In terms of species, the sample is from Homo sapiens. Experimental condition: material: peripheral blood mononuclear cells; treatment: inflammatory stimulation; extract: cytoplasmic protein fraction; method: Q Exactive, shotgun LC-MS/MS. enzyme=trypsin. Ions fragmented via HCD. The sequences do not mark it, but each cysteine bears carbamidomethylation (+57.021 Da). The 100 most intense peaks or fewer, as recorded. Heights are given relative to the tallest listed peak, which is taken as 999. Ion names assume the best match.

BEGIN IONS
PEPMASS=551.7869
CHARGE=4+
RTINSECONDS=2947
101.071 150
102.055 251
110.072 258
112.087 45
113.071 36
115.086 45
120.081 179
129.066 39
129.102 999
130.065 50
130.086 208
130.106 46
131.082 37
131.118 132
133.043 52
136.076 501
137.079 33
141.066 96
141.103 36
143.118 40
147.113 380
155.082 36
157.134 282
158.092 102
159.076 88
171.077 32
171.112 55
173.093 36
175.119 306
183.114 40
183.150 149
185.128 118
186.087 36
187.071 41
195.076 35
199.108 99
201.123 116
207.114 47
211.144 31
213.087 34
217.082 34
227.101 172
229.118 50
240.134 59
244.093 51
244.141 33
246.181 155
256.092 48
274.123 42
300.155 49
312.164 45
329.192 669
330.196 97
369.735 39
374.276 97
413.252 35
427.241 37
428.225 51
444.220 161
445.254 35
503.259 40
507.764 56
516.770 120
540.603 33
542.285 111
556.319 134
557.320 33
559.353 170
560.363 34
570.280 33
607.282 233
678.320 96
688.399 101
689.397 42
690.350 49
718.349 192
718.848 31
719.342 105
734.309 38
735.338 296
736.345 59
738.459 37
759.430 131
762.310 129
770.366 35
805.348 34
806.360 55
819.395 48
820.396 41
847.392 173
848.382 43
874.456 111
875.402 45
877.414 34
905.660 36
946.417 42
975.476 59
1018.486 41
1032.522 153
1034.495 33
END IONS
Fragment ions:
  147.113 y1
  246.181 y2
  374.276 y3
  559.353 y5
  688.399 y6
  759.430 y7
  874.456 y8
  1032.522 y10
  516.770 y10 2+
  274.123 b2
  503.259 b4
  875.402 b7
  129.102 y1-H2O
  130.086 y1-NH3
  507.764 y10-H2O 2+
  847.392 a7
  101.071 Q immonium
  102.055 E immonium
  133.043 C(cam) immonium
  130.106 y1-H2O iso1
  689.397 y6 iso1
Leading candidate: LCKTEQDLALGTDAEGQKVK
Chance of being right: 99%
Runners-up: nothing close
Mods: only the fixed ones; Elemental formula: C92H158N26O34S; Calculated monoisotopic mass: 2203.1154 Da; Matched intensity: 33%; Bond coverage: 11 of 19; Protein: Syntaxin-binding protein 3 (STXBP3, O00186); Protein's organism: Homo sapiens; Order not fixed by the main ion series: L1-C2, K3-T4, E5-D7, L8-L10, G11-T12, G16-Q17